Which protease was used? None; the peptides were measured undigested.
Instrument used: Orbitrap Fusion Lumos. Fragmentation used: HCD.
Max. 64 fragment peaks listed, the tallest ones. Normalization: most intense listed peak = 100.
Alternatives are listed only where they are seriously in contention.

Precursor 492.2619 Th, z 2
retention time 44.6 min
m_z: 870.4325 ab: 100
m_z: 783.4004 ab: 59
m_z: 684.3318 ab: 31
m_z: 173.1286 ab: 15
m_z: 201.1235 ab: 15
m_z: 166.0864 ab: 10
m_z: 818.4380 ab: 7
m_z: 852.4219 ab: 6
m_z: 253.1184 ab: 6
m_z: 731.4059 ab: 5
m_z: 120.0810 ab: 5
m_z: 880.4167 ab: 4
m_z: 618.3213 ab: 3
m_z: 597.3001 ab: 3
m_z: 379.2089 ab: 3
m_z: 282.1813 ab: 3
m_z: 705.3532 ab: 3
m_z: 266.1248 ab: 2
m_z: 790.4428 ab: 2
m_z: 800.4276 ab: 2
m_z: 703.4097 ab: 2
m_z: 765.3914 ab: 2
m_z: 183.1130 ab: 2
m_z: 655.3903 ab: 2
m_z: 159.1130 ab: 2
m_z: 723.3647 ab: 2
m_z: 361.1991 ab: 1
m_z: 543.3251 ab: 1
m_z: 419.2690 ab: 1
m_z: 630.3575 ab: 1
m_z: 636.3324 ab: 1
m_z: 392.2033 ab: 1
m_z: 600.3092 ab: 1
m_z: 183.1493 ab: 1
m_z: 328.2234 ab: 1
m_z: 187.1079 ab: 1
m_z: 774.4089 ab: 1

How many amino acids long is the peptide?
A total of 9 residues.

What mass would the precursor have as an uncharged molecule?
982.509 Da = 2 × (m/z − 1.00728).

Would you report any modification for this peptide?
Modifications to report: none.

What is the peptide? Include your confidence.
ISVSRSTSF (confidence 99%)

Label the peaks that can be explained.
120.0810 imm. F
159.1130 int. SV-CO
166.0864 y1
173.1286 a2
183.1130 b2-H2O
187.1079 int. SV
201.1235 b2
253.1184 y2
282.1813 b3-H2O
392.2033 y7 2+
543.3251 b5
597.3001 y5
630.3575 b6
684.3318 y6
703.4097 a7
731.4059 b7
765.3914 y7-H2O
783.4004 y7
790.4428 a8
800.4276 b8-H2O
818.4380 b8
852.4219 y8-H2O
870.4325 y8

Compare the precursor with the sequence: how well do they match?
The m/z calculates to 492.2615, so the error is +0.9 ppm.

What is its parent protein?
Keratin, type I cytoskeletal 18 (KRT18, P05783), residues 46 to 54.